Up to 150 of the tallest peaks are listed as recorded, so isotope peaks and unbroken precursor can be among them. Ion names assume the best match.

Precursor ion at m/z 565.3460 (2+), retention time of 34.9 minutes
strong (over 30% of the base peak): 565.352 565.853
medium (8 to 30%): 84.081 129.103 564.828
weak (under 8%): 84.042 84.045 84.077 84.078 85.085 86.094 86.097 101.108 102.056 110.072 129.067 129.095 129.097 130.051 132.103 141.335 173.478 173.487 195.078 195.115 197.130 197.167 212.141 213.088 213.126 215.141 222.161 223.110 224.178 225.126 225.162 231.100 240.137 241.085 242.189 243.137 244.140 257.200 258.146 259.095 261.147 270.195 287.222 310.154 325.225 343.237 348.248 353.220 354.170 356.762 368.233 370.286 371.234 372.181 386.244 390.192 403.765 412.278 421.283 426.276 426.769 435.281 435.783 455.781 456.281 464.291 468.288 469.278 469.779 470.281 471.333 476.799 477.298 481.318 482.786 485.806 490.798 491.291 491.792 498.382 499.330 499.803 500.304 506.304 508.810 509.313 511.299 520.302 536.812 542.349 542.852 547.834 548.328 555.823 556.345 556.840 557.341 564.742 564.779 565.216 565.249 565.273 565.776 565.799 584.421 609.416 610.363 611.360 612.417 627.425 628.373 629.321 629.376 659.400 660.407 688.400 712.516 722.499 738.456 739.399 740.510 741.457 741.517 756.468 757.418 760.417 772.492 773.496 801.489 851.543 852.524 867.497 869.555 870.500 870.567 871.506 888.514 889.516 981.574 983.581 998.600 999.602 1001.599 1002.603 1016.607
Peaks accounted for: 132.103 [y1 +L], 261.147 [y2 +E], 390.192 [y3 +E], 760.417 [y6 +KEI], 888.514 [y7 +K], 1001.599 [y8 +L], 242.189 [b2 +KL], 370.286 [b3 +K], 498.382 [b4 +K], 627.425 [b5 +E], 740.510 [b6 +I], 869.555 [b7 +E], 435.281 [b7(2+)], 998.600 [b8 +E], 499.803 [b8(2+)], 243.137 [y2-H2O], 372.181 [y3-H2O], 870.500 [y7-H2O], 983.581 [y8-H2O], 224.178 [b2-H2O], 225.162 [b2-NH3], 609.416 [b5-H2O], 722.499 [b6-H2O], 851.543 [b7-H2O], 852.524 [b7-NH3], 426.276 [b7-H2O(2+)], 426.769 [b7-NH3(2+)], 981.574 [b8-NH3], 490.798 [b8-H2O(2+)], 491.291 [b8-NH3(2+)], 101.108 [a1], 712.516 [a6], 556.345 [p-H2O(2+)], 556.840 [p-NH3(2+)], 565.352 [p(2+)], 231.100 [internal EE-CO], 240.137 [internal KE-H2O], 241.085 [internal EE-H2O], 257.200 [internal KK], 258.146 [internal KE], 259.095 [internal EE], 353.220 [internal KEI-H2O], 368.233 [internal KKE-H2O], 371.234 [internal KEI], 386.244 [internal KKE], 499.330 [internal LKKE], 84.045 [Imm-E-H2O], 84.081 [Imm-K-NH3], 86.097 [Imm-L/I], 102.056 [Imm-E], 85.085 [Imm-K-NH3 M+1], 244.140 [y2-H2O M+1], 435.783 [b7(2+) M+1], 491.792 [b8-NH3(2+) M+1], 500.304 [b8(2+) M+1], 557.341 [p-NH3(2+) M+1], 565.853 [p(2+) M+1], 741.517 [b6 M+1], 871.506 [y7-H2O M+1], 889.516 [y7 M+1], 999.602 [b8 M+1], 1002.603 [y8 M+1]
Candidate peptides:
- KLKKEIEEL, probability 99%
Chemical formula: C51H92N12O16
Calculated monoisotopic mass: 1128.6754 Da
Precursor error: +1.8 ppm
Matched intensity: 76%
Bond coverage: 8 of 8
Source protein: Aminoacyl tRNA synthase complex-interacting multifunctional protein 1 (AIMP1, Q12904)
Protein's organism: Homo sapiens
Order not shown by the fragments: none

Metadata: The material is from Homo sapiens. The study characterises the HLA class I immunopeptidome of an Ewing sarcoma cell line expressing HLA-A*02:01 to find presented epitopes of the tumour-associated antigen LOXHD1. Cells were analysed before and after interferon gamma exposure, and the eluted peptides were fractionated into pools before LC-MS. Sample details: run type: fraction series; strain: SK-N-MC expressing HLA-A*02:01; material: cells; health: Ewing sarcoma; treatment: interferon gamma; dose: 100 IU/mL; time: 24 h; extract: HLA class I peptides (bb7.2 immunoprecipitation); fraction: 6. The peptides were not produced by a protease digestion step. Instrument: Orbitrap Fusion (fragmentation by HCD).